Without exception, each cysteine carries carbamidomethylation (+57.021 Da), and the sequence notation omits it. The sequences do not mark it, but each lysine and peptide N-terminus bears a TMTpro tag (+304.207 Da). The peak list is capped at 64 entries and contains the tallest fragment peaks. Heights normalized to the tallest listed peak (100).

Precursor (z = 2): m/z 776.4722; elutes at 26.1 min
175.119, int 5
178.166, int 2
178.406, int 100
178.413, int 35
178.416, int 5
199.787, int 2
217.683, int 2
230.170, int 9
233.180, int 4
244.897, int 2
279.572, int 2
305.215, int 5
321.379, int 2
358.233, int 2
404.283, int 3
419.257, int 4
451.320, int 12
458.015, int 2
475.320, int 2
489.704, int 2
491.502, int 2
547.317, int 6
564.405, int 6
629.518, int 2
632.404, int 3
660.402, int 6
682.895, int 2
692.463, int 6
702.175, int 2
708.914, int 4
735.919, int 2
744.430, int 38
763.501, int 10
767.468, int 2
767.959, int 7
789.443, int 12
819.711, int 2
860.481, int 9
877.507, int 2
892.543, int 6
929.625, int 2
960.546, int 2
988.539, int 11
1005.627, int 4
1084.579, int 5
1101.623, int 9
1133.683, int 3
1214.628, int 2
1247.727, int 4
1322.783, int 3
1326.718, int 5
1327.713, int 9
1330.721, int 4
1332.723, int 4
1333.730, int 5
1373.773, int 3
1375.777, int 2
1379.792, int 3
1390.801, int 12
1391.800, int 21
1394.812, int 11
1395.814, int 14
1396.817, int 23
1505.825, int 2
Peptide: NQLEAQLK
Confidence: high, 99%
Mods: only the fixed ones
Monoisotopic mass: 1550.9277 Da
Error: +1.4 ppm
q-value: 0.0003
Taxon: Homo sapiens
Observed mass: 1550.930 Da
Order taken from the database: none
Assignments: 789.443 [b4] | 451.320 [y1] | 988.539 [b6] | 763.501 [y4] | 860.481 [b5] | 1101.623 [b7] | 767.959 [prec-NH3 2+] | 564.405 [y2] | 692.463 [y3] | 660.402 [b3] | 892.543 [y5] | 547.317 [b2] | 305.215 [tag ion] | 1005.627 [y6] | 419.257 [b1] | 1133.683 [y7] | 632.404 [a3] | 767.468 [prec-H2O 2+] | 960.546 [a6]

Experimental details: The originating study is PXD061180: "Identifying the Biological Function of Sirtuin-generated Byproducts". The sample comes from Homo sapiens. Recorded for this sample: strain: HCT116; material: cell lysate; extract: soluble fraction after 48-58 °C heat gradient; multiplexed treatments: water control, O-acetyl-ADP-ribose, ADP-ribose, nicotinamide, NAD, AMP (1 mM each). Peptides were generated by digestion with trypsin. Run on Orbitrap Fusion Lumos, fragmented with HCD.